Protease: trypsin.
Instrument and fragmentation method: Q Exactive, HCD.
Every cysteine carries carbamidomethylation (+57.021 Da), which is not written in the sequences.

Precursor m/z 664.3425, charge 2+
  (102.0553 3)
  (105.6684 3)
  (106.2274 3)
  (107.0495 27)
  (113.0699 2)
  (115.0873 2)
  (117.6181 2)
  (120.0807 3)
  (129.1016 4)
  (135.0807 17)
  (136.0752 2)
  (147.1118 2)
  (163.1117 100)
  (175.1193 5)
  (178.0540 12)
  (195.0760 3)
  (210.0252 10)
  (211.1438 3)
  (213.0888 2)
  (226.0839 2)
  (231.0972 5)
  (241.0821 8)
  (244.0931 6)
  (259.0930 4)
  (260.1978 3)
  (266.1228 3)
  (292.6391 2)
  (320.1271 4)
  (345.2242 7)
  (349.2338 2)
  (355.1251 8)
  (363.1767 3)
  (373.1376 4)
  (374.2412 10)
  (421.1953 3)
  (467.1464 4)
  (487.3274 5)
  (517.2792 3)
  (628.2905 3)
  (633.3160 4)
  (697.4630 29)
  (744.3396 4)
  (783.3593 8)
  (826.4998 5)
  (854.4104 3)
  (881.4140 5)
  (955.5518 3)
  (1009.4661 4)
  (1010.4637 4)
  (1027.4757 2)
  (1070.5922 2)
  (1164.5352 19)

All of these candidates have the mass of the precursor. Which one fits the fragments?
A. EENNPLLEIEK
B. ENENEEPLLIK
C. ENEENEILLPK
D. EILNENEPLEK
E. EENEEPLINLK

E, that is, EENEEPLINLK. Ion matches (b and y): 4 for A, 5 for B, 5 for C, 1 for D and 10 for E.

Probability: 0.99
Annotation:
102.0553 a1
129.1016 y1-H2O
147.1118 y1
231.0972 a2
241.0821 b2-H2O
259.0930 b2
260.1978 y2
349.2338 y6 2+
355.1251 b3-H2O
373.1376 b3
374.2412 y3
487.3274 y4
697.4630 y6
826.4998 y7
955.5518 y8
1164.5352 b10-NH3